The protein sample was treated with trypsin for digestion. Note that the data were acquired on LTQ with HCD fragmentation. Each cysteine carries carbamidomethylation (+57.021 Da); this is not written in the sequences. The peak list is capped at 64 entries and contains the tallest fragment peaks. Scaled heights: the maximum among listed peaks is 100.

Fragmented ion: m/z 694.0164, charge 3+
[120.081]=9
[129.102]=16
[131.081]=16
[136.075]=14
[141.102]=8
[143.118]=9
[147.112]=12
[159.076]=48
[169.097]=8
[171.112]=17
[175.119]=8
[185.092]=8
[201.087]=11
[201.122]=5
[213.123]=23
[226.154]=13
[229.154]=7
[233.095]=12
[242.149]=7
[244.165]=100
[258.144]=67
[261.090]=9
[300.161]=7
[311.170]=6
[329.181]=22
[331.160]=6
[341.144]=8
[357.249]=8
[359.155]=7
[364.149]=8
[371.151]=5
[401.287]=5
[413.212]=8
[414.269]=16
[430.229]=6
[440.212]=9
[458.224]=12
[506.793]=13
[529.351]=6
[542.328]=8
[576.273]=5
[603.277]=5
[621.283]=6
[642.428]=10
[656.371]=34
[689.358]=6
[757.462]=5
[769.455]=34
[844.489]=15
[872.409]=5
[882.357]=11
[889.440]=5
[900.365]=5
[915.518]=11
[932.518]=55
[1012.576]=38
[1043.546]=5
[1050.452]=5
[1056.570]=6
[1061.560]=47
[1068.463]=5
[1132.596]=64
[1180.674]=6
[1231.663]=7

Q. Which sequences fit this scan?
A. {"EMIQTHCPAPASDIQILR": "99%"}

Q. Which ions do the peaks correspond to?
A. 175.119 y1, 233.095 a2, 261.090 b2, 401.287 y3, 506.793 y9(2+), 529.351 y4, 603.277 b5, 642.428 y5, 757.462 y6, 844.489 y7, 882.357 b7-18, 900.365 b7, 915.518 y8, 1012.576 y9, 1050.452 b9-18, 1068.463 b9, 1180.674 y11

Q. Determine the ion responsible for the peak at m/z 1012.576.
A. You are looking at y9 at m/z 1012.576, which corresponds to the last 9 residues (PASDIQILR), charge 1+.

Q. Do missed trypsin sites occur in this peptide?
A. None.

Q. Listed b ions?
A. b2, b5, b7 and b9.